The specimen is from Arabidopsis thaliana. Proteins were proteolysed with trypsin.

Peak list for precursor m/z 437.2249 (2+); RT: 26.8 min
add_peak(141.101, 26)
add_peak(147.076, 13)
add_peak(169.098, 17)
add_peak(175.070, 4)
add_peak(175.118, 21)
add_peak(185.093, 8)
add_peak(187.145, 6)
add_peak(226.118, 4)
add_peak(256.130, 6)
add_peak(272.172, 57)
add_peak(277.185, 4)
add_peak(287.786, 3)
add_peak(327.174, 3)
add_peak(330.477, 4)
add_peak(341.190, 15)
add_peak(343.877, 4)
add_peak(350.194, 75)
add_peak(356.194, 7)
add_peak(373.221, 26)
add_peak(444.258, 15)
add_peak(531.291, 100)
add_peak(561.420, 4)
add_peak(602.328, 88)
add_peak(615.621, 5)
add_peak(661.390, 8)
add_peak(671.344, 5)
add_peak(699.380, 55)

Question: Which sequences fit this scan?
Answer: SSPASAPTR
Confidence in the match: confident, 99%

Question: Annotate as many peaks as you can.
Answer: internal-PA-CO 141.101, a2 147.076, internal-PA 169.098, b2 175.070, y1 175.118, internal-SP 185.093, internal-SPA 256.130, y7-H2O^2 341.190, y7^2 350.194, y3-NH3 356.194, y3 373.221, y4 444.258, y5 531.291, y6 602.328, y7 699.380

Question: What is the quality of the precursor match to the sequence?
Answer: The calculated value is m/z 437.2249, and the resulting error is +0.1 ppm.